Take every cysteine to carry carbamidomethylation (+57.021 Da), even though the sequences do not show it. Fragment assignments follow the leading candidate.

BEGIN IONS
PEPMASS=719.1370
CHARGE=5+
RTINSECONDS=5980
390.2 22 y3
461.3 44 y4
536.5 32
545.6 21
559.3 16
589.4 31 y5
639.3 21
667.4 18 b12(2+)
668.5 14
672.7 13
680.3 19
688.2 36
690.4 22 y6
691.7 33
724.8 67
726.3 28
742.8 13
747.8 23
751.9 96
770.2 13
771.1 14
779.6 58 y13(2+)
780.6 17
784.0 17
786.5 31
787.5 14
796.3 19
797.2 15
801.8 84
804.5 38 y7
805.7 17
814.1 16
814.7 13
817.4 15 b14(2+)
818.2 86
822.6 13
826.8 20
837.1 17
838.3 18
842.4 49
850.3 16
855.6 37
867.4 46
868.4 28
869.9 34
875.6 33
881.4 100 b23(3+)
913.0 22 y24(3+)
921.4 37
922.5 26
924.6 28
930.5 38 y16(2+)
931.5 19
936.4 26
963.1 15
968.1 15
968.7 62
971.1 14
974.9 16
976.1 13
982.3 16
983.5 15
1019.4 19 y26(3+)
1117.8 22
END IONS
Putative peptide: HGLDNYRGYSLGNWVCAAKFESN(deam)FNTQATNR
Confidence: 0.40
Lower-ranked matches: HGLDN(deam)YRGYSLGNWVCAAKFESNFNTQATNR, probability 0.20; HGLDNYRGYSLGN(deam)WVCAAKFESNFNTQATNR, probability 0.15; HGLDNYRGYSLGNWVCAAKFESNFN(deam)TQATNR, probability 0.05
The fragments leave the site open.

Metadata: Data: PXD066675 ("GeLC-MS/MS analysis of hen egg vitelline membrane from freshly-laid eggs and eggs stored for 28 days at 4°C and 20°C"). The biological material was derived from Gallus gallus. Conditions of this sample: strain: Lohmann Tradition laying hens; material: egg vitelline membrane; time: 28 days storage; treatment: storage at 4 °C. For digestion, trypsin was used. What were the spectra measured on? LTQ Orbitrap Velos. Fragment tolerance: 0.5 m/z.